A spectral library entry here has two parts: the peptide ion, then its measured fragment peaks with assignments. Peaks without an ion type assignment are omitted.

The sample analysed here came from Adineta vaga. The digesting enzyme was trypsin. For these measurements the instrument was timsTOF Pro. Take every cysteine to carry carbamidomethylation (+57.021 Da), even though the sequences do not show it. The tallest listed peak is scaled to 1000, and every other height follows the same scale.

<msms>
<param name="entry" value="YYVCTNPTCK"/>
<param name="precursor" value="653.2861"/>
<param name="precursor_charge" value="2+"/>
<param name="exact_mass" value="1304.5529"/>
<Mz>880.3641 979.4368 299.1380 720.3376 327.1362 505.2437 619.2885 487.2350 307.1435 408.1906 440.6895 426.2019</Mz>
<rel_int>1000 729 558 485 464 449 138 131 95 79 65 56</rel_int>
<annotation>"y7" "y8" "a2" "y6" "b2" "y4" "y5" "y4-H2O" "y2" "y3" "y7++" "b3"</annotation>
</msms>
Conf.: near certain, 99%

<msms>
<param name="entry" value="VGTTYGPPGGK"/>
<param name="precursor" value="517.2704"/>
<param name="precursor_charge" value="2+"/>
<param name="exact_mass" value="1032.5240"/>
<Mz>512.2835 675.3478 455.2630 776.3961 934.4639 358.2061 877.4429 458.7321 341.1824 916.4571 423.1849 504.2463 430.2207</Mz>
<rel_int>1000 916 474 365 286 246 224 171 114 79 48 48 39</rel_int>
<annotation>"y6" "y7" "y5" "y8" "y10" "y4" "y9" "y10-H2O++" "b4-H2O" "y10-H2O" "internal GTTY" "b5-H2O" "y9-H2O++"</annotation>
</msms>
Conf.: near certain, 99%

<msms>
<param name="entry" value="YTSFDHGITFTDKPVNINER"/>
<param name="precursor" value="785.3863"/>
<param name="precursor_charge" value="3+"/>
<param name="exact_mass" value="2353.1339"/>
<Mz>841.4546 697.6858 779.3892 697.3524 744.4028 1045.5126 871.4597 485.2836 593.3169 757.3538 802.4287 969.5463 421.2326 645.3414 1096.0424 751.3060 870.9512 808.3177 717.3749</Mz>
<rel_int>1000 313 262 185 176 143 104 92 91 81 79 72 69 67 67 64 61 61 58</rel_int>
<annotation>"y7" "y18+++ iso1" "p-H2O+++" "y18+++" "y6" "y18++" "y15++ iso1" "y8++" "y10++" "b13++" "y14++" "y8" "y7++" "y5" "y19++" "b6" "y15++" "b7" "y12++"</annotation>
</msms>
Conf.: near certain, 99%